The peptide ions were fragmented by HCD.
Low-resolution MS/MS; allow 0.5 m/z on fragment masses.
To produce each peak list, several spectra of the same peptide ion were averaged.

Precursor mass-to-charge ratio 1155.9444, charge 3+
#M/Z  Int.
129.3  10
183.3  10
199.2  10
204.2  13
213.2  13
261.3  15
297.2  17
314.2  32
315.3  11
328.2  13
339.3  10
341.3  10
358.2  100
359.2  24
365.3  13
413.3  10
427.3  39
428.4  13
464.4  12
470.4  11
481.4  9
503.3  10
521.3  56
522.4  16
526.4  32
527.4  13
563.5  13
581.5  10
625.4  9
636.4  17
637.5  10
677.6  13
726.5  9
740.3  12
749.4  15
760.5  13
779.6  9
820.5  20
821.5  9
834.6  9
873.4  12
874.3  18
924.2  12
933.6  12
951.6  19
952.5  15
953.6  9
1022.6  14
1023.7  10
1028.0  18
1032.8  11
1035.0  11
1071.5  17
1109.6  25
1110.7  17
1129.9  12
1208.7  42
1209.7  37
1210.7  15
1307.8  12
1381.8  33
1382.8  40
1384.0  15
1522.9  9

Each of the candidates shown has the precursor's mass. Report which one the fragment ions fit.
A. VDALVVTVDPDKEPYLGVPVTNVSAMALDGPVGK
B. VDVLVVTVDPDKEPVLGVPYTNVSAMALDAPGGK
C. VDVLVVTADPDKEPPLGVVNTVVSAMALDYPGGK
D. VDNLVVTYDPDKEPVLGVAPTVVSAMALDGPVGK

Answer: C
b and y ions that find a matching peak: 5 for A, 9 for B, 22 for C and 3 for D.

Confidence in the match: 99%
Peak assignments: y4 = 358.2, y5 = 521.3, y12 = 1208.7, b4 = 427.3, y12 isotope = 1209.7, b13 = 1381.8, b5 = 526.4, b3 = 314.2, y11 = 1109.6, y4 isotope = 359.2, y8 = 820.5, y9 = 951.6, y11 isotope = 1110.7, y6 = 636.4, y5 isotope = 522.4, y7 = 749.4, y3 = 261.3, y10 = 1022.6, y2 = 204.2, b4 isotope = 428.4, b5 isotope = 527.4, b17(2+) = 873.4, y9-18 = 933.6, b22(2+) = 1129.9, y13 = 1307.8, y10 isotope = 1023.7, y4-17 = 341.3, y5-18 = 503.3, b7 = 726.5, b6 = 625.4, y8 isotope = 821.5, y15 = 1522.9, b8-18 or b15-18(2+) = 779.6